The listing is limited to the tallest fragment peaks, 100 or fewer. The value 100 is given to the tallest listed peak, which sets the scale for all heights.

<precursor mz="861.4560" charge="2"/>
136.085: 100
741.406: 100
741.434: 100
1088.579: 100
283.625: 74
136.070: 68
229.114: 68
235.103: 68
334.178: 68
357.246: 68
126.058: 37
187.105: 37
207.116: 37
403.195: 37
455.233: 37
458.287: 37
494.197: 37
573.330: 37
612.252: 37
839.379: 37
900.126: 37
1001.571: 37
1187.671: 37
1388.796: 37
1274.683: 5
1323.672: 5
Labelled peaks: [(357.246, "y3 +PLK"), (458.287, "y4 +T"), (573.330, "y5 +D"), (741.406, "y7 +PA"), (1001.571, "y9 +FI"), (1088.579, "y10 +S"), (1187.671, "y11 +V"), (1274.683, "y12 +S"), (1388.796, "y13 +N"), (235.103, "b2 +YA"), (334.178, "b3 +V"), (136.070, "a1"), (207.116, "a2"), (187.105, "int(SV)")]
Peptide: YAVNSVSFIPADTPLK
ID confidence: near certain, 99%
Modifications: none | Chemical formula: C80H124N18O24 | Theoretical neutral mass: 1720.9036 Da | Precursor error: -3.6 ppm | Intensity explained: 55% | Bonds covered: 10 of 15

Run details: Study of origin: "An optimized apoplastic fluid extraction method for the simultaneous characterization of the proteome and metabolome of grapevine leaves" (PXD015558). The sample derives from Vitis vinifera. The study optimises a vacuum-infiltration-centrifugation method to extract apoplastic fluid from grapevine leaves for simultaneous proteome and metabolome profiling. Two cultivars, Trincadeira and Regent, were sampled from clonal plants. Proteins were fractionated by 1D gel and digested in-gel. Recorded for this sample: material: leaf apoplastic fluid; extract: apoplastic proteins, methanol/ammonium acetate precipitated, in-gel trypsin digest. Protease used: trypsin. Instrument: TripleTOF 6600.